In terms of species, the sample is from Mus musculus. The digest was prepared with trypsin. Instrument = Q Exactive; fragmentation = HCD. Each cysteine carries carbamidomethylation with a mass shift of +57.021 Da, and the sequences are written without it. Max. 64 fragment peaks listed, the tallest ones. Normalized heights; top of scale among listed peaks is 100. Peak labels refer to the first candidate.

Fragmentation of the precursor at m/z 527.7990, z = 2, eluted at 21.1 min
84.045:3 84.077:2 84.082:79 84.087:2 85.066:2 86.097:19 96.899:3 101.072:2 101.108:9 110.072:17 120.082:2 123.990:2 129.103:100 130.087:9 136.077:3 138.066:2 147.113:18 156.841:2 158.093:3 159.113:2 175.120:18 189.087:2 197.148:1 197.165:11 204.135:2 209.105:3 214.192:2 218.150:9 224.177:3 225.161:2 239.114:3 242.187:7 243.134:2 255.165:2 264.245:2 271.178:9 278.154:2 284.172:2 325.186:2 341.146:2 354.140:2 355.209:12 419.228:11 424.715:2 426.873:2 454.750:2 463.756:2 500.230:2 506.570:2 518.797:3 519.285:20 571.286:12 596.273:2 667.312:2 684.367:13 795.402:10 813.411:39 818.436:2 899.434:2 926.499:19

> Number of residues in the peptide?
9 residues long.

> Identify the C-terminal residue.
It is lysine (K).

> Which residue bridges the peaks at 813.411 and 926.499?
It works out to 113.088, which fits leucine or isoleucine (L/I) (residue mass 113.084).

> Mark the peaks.
mz,ion
147.11,y1 +K
218.15,y2 +A
355.21,y3 +H
571.29,y5 +SQ(+0.98)
684.37,y6 +I
813.41,y7 +E
926.50,y8 +I
463.76,y8²⁺
242.19,b2 +KI
419.23,b7²⁺
454.75,b8²⁺ +A
129.10,y1-H2O
130.09,y1-NH3
795.40,y7-H2O
224.18,b2-H2O
225.16,b2-NH3
101.11,a1
214.19,a2
518.80,prec-H2O²⁺
519.29,prec-NH3²⁺
209.11,int. HA
243.13,int. IE
354.14,int. SQ(+0.98)H
84.05,immonium E-H2O
84.08,immonium K-NH3
86.10,immonium L/I
110.07,immonium H

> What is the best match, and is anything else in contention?
KIEISQ(+0.98)HAK (secure, 98%)

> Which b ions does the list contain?
b2, b7 and b8.

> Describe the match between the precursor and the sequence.
Theory gives m/z 527.7982; the error is then +1.5 ppm.

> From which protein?
Large ribosomal subunit protein eL43 (Rpl37a, P61514), residues 28 to 36.